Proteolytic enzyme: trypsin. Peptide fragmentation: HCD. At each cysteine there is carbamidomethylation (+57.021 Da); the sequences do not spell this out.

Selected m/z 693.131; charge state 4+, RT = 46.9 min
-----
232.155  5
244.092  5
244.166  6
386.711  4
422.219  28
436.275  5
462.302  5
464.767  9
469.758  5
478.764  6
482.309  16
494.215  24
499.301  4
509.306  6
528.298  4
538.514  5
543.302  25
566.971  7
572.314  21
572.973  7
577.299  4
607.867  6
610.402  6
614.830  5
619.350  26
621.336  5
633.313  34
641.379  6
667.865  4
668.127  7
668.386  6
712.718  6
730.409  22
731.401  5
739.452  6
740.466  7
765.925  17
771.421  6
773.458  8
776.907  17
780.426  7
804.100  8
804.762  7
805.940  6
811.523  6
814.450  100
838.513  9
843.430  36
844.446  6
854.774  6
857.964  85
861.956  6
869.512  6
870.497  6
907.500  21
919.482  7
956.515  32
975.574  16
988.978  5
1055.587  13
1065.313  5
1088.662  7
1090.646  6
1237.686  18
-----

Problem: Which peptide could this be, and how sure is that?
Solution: RKGEVASDLVSPANQELHVEKPLPR, high

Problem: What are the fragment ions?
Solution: y4 (482.31) | y5 (610.40) | y6 (739.45) | y7 (838.51) | y8 (975.57) | y9 (1088.66) | y12^2 (730.41) | y13^2 (765.93) | y14^2 (814.45) | y14^3 (543.30) | y15^2 (857.96) | y15^3 (572.31) | y16^2 (907.50) | b6 (641.38) | b8 (843.43) | b8^2 (422.22) | b9 (956.52) | b9^2 (478.76) | b10 (1055.59) | b10^2 (528.30) | b15^2 (776.91) | y14-NH3^2 (805.94) | b9-H2O^2 (469.76)